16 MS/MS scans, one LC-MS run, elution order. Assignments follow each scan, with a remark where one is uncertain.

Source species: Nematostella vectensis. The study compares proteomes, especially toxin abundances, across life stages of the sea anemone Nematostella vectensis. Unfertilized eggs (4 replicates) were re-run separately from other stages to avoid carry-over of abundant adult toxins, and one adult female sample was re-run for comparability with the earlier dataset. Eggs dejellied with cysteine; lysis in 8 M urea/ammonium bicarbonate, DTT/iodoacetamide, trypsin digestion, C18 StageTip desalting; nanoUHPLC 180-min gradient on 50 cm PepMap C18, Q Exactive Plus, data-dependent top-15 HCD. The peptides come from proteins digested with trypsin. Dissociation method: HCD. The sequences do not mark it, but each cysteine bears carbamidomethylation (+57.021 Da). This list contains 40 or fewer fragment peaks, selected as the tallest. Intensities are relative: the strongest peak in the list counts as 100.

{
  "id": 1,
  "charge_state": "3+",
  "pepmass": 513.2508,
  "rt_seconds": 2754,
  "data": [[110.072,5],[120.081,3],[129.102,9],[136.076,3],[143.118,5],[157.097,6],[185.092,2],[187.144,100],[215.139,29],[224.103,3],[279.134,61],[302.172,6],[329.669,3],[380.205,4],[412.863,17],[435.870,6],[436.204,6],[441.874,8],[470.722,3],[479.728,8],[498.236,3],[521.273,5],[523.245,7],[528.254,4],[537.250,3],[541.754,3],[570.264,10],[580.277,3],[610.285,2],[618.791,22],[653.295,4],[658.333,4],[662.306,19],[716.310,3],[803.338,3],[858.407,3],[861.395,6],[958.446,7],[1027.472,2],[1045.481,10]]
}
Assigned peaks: 279.134 y2 +PY | 521.273 y5 +GGK | 658.333 y6 +H | 329.669 y6^2+ | 858.407 y8 +AE | 498.236 y9^2+ +H | 541.754 y10^2+ +S | 570.264 y11^2+ +G | 618.791 y12^2+ +P | 412.863 y12^3+ | 662.306 y13^2+ +S | 441.874 y13^3+ | 215.139 b2 +TL | 302.172 b3 +S | 653.295 y13-H2O^2+ | 187.144 a2 | 157.097 internal-SP-CO | 185.092 internal-SP | 380.205 internal-HGGK | 110.072 H immonium | 136.076 Y immonium
Interpretation: TLSPGSHAEHGGKPY
Confidence in the match: firm, 99%
Other candidates: none in contention
Elemental formula: C67H100N20O22; Calculated monoisotopic mass: 1536.7321 Da

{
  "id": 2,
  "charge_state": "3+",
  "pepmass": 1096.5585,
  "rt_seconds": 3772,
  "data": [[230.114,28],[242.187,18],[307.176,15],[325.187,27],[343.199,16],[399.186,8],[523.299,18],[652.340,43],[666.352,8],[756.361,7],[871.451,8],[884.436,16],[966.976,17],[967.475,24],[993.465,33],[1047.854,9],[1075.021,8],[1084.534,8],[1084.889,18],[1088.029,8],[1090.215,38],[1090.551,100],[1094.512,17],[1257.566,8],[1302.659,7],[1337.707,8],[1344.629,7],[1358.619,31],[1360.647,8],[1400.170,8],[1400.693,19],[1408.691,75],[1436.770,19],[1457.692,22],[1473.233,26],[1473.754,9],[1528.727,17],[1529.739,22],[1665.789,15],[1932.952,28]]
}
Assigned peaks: 523.299 y4 | 652.340 y5 +E | 993.465 y8 +PED | 1094.512 y9 +T | 1257.566 y10 +Y | 1358.619 y11 +T | 1457.692 y12 +V | 1528.727 y13 +A | 1665.789 y14 +H | 1932.952 y17 +PGI | 966.976 y17^2+ | 1302.659 y23^2+ | 1408.691 y25^2+ +PD | 230.114 b2 +QT | 343.199 b3 +I | 756.361 y13-NH3^2+ | 1400.170 y25-NH3^2+ | 325.187 b3-H2O | 666.352 b6-NH3 | 1337.707 b12-NH3 | 1090.215 precursor-H2O^3+ | 1090.551 precursor-NH3^3+ | 242.187 internal-IK | 399.186 internal-PDSV | 967.475 y17^2+ isotope | 1529.739 y13 isotope
Interpretation: QTIKPDSVVEEKPGIHAVTYTPEDEGRYK at M+1
Confidence in the match: firm, 99%
Other candidates: none in contention
Elemental formula: C145H228N38O49; Calculated monoisotopic mass: 3285.6517 Da

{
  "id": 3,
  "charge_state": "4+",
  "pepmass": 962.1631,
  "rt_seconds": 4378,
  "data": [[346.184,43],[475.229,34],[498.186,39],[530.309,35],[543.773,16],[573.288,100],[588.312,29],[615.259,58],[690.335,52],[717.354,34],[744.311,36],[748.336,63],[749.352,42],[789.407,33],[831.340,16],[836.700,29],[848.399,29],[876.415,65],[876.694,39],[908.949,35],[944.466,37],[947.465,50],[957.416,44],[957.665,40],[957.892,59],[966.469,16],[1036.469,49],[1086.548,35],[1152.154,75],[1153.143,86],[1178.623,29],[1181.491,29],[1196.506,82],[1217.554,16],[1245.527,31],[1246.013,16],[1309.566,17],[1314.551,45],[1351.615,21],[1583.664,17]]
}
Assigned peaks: 530.309 y5 | 690.335 y6 +C | 789.407 y7 +V | 1036.469 y9 +CS | 1196.506 y10 +C | 1309.566 y11 +L | 1583.664 y13 +NC | 1245.527 y20^2+ | 1152.154 y29^3+ | 1217.554 b11 | 957.416 precursor-NH3^4+ | 957.665 precursor-NH3^4+ isotope
Interpretation: CTKPCSGEALLHENAYYHENCLCCSVCGQGLR at M+2
Confidence in the match: fair, 70%
Other candidates: CTKPCSGEALLHEN(deam)AYYHENCLCCSVCGQGLR at M+1 (speculative, 15%); something else (speculative, 15%)

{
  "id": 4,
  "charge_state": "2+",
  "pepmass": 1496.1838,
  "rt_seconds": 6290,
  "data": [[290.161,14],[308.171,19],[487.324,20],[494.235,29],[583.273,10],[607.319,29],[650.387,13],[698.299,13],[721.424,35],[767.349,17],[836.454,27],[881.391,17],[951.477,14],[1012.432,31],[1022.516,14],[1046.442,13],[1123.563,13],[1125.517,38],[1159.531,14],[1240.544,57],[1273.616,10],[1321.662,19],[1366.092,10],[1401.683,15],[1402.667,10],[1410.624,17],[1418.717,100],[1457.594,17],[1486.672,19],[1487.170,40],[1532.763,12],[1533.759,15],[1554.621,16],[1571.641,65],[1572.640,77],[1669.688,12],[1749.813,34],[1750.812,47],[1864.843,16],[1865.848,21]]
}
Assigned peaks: 487.324 y4 | 650.387 y5 +Y | 721.424 y6 +A | 836.454 y7 +D | 951.477 y8 +D | 1022.516 y9 +A | 1123.563 y10 +T | 1321.662 y12 +PT | 1418.717 y13 +P | 1532.763 y14 +N | 1749.813 y16 +GC | 1864.843 y17 +D | 308.171 b3 +GLH | 494.235 b5 +GE | 607.319 b6 +L | 767.349 b7 +C | 881.391 b8 +N | 1012.432 b9 +M | 1125.517 b10 +I | 1240.544 b11 +D | 1457.594 b13 +GC | 1571.641 b14 +N | 1401.683 y13-NH3 | 290.161 b3-H2O | 1554.621 b14-NH3 | 1486.672 precursor-NH3^2+ | 583.273 internal-PPTTAD | 1487.170 precursor-NH3^2+ isotope | 1533.759 y14 isotope | 1572.640 b14 isotope | 1750.812 y16 isotope | 1865.848 y17 isotope
Interpretation: GLHGELCNMIDGCNPPTTADDAYNLIK at M+2
Confidence in the match: firm, 98%
Other candidates: none in contention
Elemental formula: C125H197N35O44S3; Calculated monoisotopic mass: 2988.3416 Da

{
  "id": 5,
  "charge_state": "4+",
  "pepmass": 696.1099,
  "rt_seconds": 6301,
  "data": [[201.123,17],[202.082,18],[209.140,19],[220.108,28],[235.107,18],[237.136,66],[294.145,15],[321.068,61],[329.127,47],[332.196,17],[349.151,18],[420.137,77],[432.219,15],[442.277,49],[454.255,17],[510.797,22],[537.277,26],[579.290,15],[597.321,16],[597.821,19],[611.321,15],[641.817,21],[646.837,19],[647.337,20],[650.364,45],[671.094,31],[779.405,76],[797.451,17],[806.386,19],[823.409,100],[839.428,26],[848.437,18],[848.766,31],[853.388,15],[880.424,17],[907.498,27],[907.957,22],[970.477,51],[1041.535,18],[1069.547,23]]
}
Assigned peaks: 537.277 y4 | 650.364 y5 +L | 779.405 y6 +E | 907.498 y7 +K | 454.255 y7^2+ | 510.797 y8^2+ +L | 839.428 y14^2+ | 907.957 y15^2+ +H | 1041.535 y18^2+ +GPL | 848.437 y22^3+ | 237.136 b2 +VH | 880.424 b16^2+ | 209.140 a2 | 349.151 internal-SNF | 848.766 y22^3+ isotope
Interpretation: VHSNFLGPLHDLEANDLKELTFNR at M+2
Confidence in the match: good, 85%
Other candidates: something else (speculative, 15%)
Elemental formula: C124H191N35O38; Calculated monoisotopic mass: 2778.4089 Da

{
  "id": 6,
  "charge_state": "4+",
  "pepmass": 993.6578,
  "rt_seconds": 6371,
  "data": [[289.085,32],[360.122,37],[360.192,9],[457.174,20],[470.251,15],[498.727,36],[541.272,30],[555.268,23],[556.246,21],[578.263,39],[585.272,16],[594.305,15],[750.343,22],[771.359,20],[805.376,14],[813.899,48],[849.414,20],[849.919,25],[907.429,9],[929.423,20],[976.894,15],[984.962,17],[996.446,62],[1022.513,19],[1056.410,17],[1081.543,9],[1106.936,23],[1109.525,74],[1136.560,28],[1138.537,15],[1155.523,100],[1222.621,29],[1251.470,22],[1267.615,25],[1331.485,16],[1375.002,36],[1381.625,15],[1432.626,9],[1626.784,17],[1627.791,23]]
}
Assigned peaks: 470.251 y3 +HWK | 585.272 y4 +D | 771.359 y5 +W | 929.423 y7 +SA | 1155.523 y9 +PE | 578.263 y9^2+ | 1432.626 y12 +GGY | 1056.410 y18^2+ | 1106.936 y19^2+ +T | 1251.470 y21^2+ +CE | 1331.485 y22^2+ +C | 1375.002 y23^2+ +S | 594.305 b5 | 996.446 b9 | 498.727 b9^2+ | 1109.525 b10 +L | 555.268 b10^2+ | 1222.621 b11 +L
Interpretation: VM(ox)PHISAEDLLSCCETCGMGCNGGYPESAWDHWK at M+1
Confidence in the match: fair, 75%
Other candidates: VMP(ox)HISAEDLLSCCETCGMGCNGGYPESAWDHWK at M+1 (speculative, 10%)

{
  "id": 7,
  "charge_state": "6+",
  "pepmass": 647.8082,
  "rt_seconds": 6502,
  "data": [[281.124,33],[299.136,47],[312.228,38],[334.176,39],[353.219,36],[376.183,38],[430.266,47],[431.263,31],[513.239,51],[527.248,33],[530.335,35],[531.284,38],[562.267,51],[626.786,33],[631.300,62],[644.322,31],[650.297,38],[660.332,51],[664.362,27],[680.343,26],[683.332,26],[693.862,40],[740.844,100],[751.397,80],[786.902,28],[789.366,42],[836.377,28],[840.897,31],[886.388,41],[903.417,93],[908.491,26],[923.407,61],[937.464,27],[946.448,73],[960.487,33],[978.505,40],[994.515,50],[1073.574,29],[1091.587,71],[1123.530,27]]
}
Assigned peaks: 376.183 y4 | 513.239 y5 +H | 650.297 y6 +H | 836.377 y7 +W | 923.407 y8 +S | 1123.530 y10 +SL | 562.267 y10^2+ | 626.786 y11^2+ +E | 683.332 y12^2+ +L | 740.844 y13^2+ +D | 840.897 y15^2+ +SI | 946.448 y17^2+ +PN | 631.300 y17^3+ | 353.219 b4-H2O | 281.124 internal-PNS-H2O | 299.136 internal-PNS | 527.248 internal-PNSID
Interpretation: GLTVLWN(deam)HESCSVQQTFPNSIDLESLSWHHGGDK at M+2
Confidence in the match: tentative, 45%
Other candidates: GLTVLWNHESCSVQQTFPNSIDLESLSWHHGGDK at M+3 (speculative, 20%); GLTVLWNHESCSVQ(deam)QTFPNSIDLESLSWHHGGDK at M+2 (speculative, 10%); GLTVLWNHESCSVQQ(deam)TFPNSIDLESLSWHHGGDK at M+2 (speculative, 10%)

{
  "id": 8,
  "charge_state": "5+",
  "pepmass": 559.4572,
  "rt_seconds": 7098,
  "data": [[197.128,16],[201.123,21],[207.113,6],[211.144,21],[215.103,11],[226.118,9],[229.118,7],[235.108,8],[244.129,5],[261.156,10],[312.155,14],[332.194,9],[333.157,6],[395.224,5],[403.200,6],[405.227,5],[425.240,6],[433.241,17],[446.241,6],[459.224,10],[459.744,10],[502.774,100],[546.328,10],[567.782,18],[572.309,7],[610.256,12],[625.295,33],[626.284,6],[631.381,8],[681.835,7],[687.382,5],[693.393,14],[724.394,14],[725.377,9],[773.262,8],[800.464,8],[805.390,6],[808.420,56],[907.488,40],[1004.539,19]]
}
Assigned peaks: 405.227 y3 +VMR | 395.224 y6^2+ +LRD | 459.744 y7^2+ +E | 567.782 y9^2+ +TD | 625.295 y10^2+ +D | 681.835 y11^2+ +I | 215.103 b2 +DV
Interpretation: DVFSMFDKDNSGSIDTDELRDVMR at M+1
Confidence in the match: good, 90%
Other candidates: none in contention
Elemental formula: C116H182N32O44S2; Calculated monoisotopic mass: 2791.2429 Da

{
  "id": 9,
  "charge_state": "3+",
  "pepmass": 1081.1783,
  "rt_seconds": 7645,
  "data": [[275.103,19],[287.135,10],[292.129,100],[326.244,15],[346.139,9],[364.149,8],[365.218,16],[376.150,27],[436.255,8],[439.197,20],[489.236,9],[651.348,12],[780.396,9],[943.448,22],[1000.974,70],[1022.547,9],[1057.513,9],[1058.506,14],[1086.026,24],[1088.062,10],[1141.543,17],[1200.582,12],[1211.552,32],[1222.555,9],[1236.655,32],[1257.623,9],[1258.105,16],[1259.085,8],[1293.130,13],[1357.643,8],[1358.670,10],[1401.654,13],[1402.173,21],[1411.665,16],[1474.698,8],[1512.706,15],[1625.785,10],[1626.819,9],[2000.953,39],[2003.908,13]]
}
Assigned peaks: 365.218 y3 +FAK | 436.255 y4 +A | 651.348 y6 +NT | 780.396 y7 +E | 943.448 y8 +Y | 1211.552 y10 +MH | 1411.665 y12 +SI | 1512.706 y13 +T | 1625.785 y14 +L | 2000.953 y17 +PYD | 1000.974 y17^2+ | 1057.513 y18^2+ +L | 1086.026 y19^2+ +G | 1200.582 y21^2+ +TQ | 1293.130 y23^2+ +AN | 1357.643 y24^2+ +E | 1474.698 y26^2+ +FS | 292.129 b2 +YQ | 439.197 b3 +F | 1141.543 y20-NH3^2+ | 275.103 b2-NH3 | 1222.555 b11-NH3 | 287.135 internal-ANT | 346.139 internal-FSE-H2O | 364.149 internal-FSE | 376.150 internal-PYD | 489.236 internal-LPYD
Interpretation: YQFSEANTQGLPYDLTSIMHYENTAFAK at M+2
Confidence in the match: firm, 99%
Other candidates: none in contention
Elemental formula: C146H211N35O47S; Calculated monoisotopic mass: 3238.4917 Da

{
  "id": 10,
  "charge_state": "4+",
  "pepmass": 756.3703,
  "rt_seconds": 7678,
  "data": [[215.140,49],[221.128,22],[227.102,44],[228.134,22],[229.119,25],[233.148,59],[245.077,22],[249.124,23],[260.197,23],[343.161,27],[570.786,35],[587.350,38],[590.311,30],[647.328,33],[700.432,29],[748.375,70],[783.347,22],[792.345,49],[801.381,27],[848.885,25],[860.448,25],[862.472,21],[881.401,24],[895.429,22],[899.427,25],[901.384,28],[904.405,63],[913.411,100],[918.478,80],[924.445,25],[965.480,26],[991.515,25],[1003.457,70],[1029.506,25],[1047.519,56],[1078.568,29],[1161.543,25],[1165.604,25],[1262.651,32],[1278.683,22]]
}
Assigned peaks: 260.197 y2 +LK | 647.328 y5 +EEE | 748.375 y6 +T | 918.478 y8 +GL | 1047.519 y9 +E | 1161.543 b10 | 881.401 b15^2+ | 343.161 internal-DIN
Interpretation: EKVNLGEFEDINEDEIVEGLTEEELK at M+2
Confidence in the match: good, 90%
Other candidates: none in contention
Elemental formula: C130H206N30O52; Calculated monoisotopic mass: 3019.4397 Da

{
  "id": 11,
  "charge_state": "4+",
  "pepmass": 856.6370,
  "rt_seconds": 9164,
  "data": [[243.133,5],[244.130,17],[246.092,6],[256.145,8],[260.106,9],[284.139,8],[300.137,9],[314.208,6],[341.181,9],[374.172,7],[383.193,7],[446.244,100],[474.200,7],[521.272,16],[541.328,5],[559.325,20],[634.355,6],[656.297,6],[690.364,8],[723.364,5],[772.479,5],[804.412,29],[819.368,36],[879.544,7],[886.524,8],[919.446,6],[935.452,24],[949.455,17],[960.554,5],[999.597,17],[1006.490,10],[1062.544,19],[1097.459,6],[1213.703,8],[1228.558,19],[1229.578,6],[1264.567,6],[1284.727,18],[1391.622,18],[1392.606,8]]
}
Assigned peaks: 446.244 y4 | 559.325 y5 +L | 690.364 y6 +M | 804.412 y7 +N | 935.452 y8 +M | 1006.490 y9 +A | 1264.567 y11 +EE | 474.200 b4 | 1228.558 b10 | 1391.622 b11 +Y | 244.130 internal-DK | 246.092 internal-MN | 256.145 internal-PW-CO | 260.106 internal-VC | 284.139 internal-PW | 300.137 internal-PMA | 341.181 internal-PDK | 656.297 internal-PDKWE | 819.368 internal-PDKWEY
Interpretation: DVVCVPDKWEYPWFSSYEEAMNMLPMAK at M+1
Confidence in the match: good, 90%
Other candidates: none in contention
Elemental formula: C156H224N34O45S4; Calculated monoisotopic mass: 3421.5168 Da

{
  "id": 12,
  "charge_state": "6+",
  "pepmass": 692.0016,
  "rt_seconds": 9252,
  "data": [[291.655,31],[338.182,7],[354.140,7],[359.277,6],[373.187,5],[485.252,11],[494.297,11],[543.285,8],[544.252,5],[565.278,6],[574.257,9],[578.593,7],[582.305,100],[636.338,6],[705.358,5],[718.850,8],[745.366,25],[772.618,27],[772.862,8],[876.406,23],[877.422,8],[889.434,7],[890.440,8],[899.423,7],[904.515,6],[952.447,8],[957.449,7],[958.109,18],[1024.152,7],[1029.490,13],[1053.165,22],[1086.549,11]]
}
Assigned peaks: 338.182 y2 +YR | 485.252 y3 +F | 582.305 y4 +P | 291.655 y4^2+ | 745.366 y5 +Y | 373.187 y5^2+ | 876.406 y6 +M | 354.140 b3 +TDH | 899.423 b8 | 958.109 b26^3+ | 1029.490 b28^3+ +VD | 1053.165 b29^3+ +A | 565.278 y4-NH3 | 772.862 y13-H2O^2+
Interpretation: TDHGIDLFWVAVHEFGHSLGLDHSSNVDAIMYPFYR at M+1
Confidence in the match: good, 85%
Other candidates: something else (speculative, 15%)
Elemental formula: C191H269N49O54S; Calculated monoisotopic mass: 4144.9530 Da

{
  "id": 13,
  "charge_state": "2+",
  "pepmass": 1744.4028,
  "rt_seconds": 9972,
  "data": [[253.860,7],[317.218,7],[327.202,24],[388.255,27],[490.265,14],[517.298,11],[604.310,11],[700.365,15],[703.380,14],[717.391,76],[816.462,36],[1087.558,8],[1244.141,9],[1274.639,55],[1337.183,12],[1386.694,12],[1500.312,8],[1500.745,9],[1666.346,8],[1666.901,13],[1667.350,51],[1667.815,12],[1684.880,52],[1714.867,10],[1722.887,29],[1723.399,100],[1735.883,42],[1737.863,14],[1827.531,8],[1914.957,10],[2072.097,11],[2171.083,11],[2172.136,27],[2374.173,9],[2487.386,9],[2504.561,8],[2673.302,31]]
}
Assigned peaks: 317.218 y3 +GIK | 388.255 y4 +A | 517.298 y5 +E | 703.380 y6 +W | 1274.639 y11 | 1684.880 y15 | 2072.097 y19 | 1666.346 y31^2+ | 327.202 b3 +(carb)-LGL | 490.265 b4 +Y | 604.310 b5 +N | 717.391 b6 +L | 816.462 b7 +V | 1667.815 y15-NH3 | 700.365 b6-NH3 | 1735.883 precursor-NH3^2+
Interpretation: (carb)-LGLYNLVGEISDVGTTKPIAEPTEMLWEAGIK
Confidence in the match: speculative, 35%
Other candidates: something else (fair, 65%)

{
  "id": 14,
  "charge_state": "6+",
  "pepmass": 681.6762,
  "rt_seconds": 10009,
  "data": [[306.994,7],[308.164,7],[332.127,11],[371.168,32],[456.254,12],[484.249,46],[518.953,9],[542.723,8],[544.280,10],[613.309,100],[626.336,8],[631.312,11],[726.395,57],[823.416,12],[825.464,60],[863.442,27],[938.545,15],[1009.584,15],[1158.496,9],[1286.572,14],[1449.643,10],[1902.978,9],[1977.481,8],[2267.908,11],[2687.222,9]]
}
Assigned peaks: 613.309 y5 | 726.395 y6 +L | 825.464 y7 +V | 938.545 y8 +I | 1009.584 y9 +A | 332.127 b3 +AME | 1158.496 b10 | 1286.572 b11 +Q | 1449.643 b12 +Y | 484.249 internal-ERPT
Interpretation: AMEVDERPTEQYSDIGGLDQQIQELVEAIVLPMTHK at M+2
Confidence in the match: good, 85%
Other candidates: something else (speculative, 15%)
Elemental formula: C176H284N46O61S2; Calculated monoisotopic mass: 4081.9976 Da

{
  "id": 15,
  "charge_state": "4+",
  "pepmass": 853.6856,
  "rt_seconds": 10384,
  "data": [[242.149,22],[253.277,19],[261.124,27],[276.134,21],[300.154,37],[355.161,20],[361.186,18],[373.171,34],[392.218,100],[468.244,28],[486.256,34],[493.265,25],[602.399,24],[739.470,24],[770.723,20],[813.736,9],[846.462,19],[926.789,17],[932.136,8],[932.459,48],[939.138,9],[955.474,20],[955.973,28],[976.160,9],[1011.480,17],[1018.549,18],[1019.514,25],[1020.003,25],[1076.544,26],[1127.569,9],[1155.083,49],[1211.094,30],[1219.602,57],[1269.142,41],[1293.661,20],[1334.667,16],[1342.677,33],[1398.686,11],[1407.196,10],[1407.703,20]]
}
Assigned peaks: 602.399 y5 | 846.462 y7 +ED | 1018.549 y9 +TA | 1293.661 y11 +FQ | 955.474 y16^2+ | 1019.514 y17^2+ +Q | 1155.083 y20^2+ +GTL | 1219.602 y21^2+ +E | 1269.142 y22^2+ +V | 1342.677 y23^2+ +F | 373.171 b4 | 486.256 b5 +L | 1211.094 y21-NH3^2+ | 355.161 b4-H2O | 468.244 b5-H2O | 242.149 internal-IQ | 276.134 internal-QF | 300.154 internal-ADL | 955.973 y16^2+ isotope
Interpretation: SVADLIQFVEGTLQNMQDKFQTAEDSIVKR at M+1
Confidence in the match: fair, 65%
Other candidates: SVADLIQ(deam)FVEGTLQNMQDKFQTAEDSIVKR (speculative, 20%)

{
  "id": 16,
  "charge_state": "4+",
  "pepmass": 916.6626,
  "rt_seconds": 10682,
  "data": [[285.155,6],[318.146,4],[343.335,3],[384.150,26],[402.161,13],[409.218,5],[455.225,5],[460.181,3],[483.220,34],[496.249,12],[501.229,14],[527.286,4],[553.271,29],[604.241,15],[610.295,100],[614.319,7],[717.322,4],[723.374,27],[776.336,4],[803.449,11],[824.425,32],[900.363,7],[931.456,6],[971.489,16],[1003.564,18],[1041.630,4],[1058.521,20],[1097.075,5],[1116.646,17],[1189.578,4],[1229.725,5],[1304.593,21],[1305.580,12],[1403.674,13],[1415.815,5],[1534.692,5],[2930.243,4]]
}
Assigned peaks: 409.218 y3 +SFR | 496.249 y4 +S | 553.271 y5 +G | 610.295 y6 +G | 723.374 y7 +L | 824.425 y8 +T | 971.489 y9 +F | 1058.521 y10 +S | 1189.578 y11 +M | 1304.593 y12 +D | 1403.674 y13 +V | 1534.692 y14 +M | 402.161 b4 | 501.229 b5 +V | 614.319 b6 +I | 384.150 b4-H2O | 483.220 b5-H2O | 931.456 b9-H2O
Interpretation: DAQSVISTFESLCCSVQNTMVDMSFTLGGSSFR at M+2
Confidence in the match: fair, 75%
Other candidates: DAQSVISTFESLCCSVQN(deam)TMVDMSFTLGGSSFR at M+1 (speculative, 10%); something else (speculative, 15%)